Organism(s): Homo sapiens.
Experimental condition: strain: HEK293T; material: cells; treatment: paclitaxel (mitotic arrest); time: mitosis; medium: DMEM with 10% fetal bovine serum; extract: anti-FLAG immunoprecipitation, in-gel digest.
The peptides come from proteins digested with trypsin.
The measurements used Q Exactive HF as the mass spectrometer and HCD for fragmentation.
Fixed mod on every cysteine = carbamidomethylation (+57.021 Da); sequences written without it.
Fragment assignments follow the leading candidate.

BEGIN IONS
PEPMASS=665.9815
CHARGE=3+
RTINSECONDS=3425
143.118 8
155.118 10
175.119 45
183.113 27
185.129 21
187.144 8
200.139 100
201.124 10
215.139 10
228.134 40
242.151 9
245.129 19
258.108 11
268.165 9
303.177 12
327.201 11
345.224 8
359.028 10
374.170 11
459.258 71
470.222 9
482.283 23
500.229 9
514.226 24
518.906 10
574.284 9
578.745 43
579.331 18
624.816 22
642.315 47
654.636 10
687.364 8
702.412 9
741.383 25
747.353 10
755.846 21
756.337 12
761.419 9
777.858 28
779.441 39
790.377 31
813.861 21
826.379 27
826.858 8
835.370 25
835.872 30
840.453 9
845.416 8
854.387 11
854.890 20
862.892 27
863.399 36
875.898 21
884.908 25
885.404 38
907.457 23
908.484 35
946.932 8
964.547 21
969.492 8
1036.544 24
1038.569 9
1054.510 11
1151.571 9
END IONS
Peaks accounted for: 175.119 -> y1; 345.224 -> y3; 482.283 -> y4; 642.315 -> y5; 741.383 -> y6; 840.453 -> y7; 969.492 -> y8; 777.858 -> y13²⁺; 835.370 -> y14²⁺; 884.908 -> y15²⁺; 228.134 -> b2; 327.201 -> b3; 875.898 -> b15²⁺; 826.858 -> y14-NH3²⁺; 200.139 -> a2; 835.872 -> y14²⁺ iso1; 885.404 -> y15²⁺ iso1
Candidates: {"NLVDFLTGEEVVCHVAR with a calcium ion in place of two protons (+37.947 Da); the site is not settled": 0.90}
Organism: Homo sapiens